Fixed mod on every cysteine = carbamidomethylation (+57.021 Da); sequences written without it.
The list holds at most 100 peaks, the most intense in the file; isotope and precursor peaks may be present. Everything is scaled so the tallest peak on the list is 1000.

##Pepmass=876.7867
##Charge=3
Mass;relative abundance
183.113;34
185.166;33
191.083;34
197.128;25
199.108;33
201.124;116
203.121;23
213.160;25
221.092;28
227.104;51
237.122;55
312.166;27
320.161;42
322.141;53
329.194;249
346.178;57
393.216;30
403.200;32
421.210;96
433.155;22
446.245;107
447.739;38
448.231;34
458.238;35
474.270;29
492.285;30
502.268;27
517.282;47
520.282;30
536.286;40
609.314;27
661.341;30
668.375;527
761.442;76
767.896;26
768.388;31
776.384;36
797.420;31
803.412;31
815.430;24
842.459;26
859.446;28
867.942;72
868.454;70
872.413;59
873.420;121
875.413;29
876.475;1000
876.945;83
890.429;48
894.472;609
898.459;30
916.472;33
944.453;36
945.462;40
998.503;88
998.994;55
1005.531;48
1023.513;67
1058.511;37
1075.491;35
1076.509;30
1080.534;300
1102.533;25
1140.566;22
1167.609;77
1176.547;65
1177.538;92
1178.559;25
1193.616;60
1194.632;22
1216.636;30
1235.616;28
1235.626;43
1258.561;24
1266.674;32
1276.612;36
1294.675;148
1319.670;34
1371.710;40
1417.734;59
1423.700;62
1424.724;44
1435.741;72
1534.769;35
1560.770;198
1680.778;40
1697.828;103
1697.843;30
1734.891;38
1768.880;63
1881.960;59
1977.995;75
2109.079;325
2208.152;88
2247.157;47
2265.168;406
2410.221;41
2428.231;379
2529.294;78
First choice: VTYGVLNLAHHETIGEPEPLEPGR (confident)
Mods: none | From protein: Cocaine esterase (cocE2, A0ABY3YVW6) | Protein positions: 454-477 | Taxon: Streptomyces rimosus | Measured neutral mass: 2627.338 Da | Residues whose order the peaks leave open: P19-L20, P22-R24
Annotation: 183.11 is b2-H2O | 185.17 is int VL-CO | 199.11 is int EP-CO | 201.12 is b2 | 213.16 is int VL | 221.09 is int YG | 227.10 is int EP | 312.17 is y3-NH3 | 320.16 is int YGV | 322.14 is int TYG | 329.19 is y3 | 346.18 is b3-H2O | 393.22 is a4 | 403.20 is b4-H2O | 421.21 is b4 | 447.74 is y8 2+ | 458.24 is y4 | 492.29 is a5 | 502.27 is b5-H2O | 520.28 is b5 | 668.38 is y6 | 797.42 is y7 | 867.94 is b16 2+ | 894.47 is y8 | 916.47 is b17 2+ | 998.50 is y18 2+ | 1023.51 is y9 | 1080.53 is y10 | 1193.62 is y11 | 1294.68 is y12 | 1417.73 is b13-H2O | 1423.70 is y13 | 1435.74 is b13 | 1560.77 is y14 | 1697.83 is y15 | 1734.89 is b16 | 1768.88 is y16 | 1881.96 is y17 | 1978.00 is y18-H2O | 2109.08 is y19 | 2208.15 is y20 | 2247.16 is y21-H2O | 2265.17 is y21 | 2410.22 is y22-H2O | 2428.23 is y22 | 2529.29 is y23

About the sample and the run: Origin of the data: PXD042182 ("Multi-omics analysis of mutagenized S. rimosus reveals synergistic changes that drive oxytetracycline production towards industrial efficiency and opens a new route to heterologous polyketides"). Sample origin: Streptomyces rimosus subsp. rimosus. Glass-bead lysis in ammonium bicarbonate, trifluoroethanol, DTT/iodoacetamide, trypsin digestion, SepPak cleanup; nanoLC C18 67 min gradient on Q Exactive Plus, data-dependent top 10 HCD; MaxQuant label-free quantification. Sample conditions: material: cells. Protease: trypsin. Note that fragments of known charge are reported as if singly charged.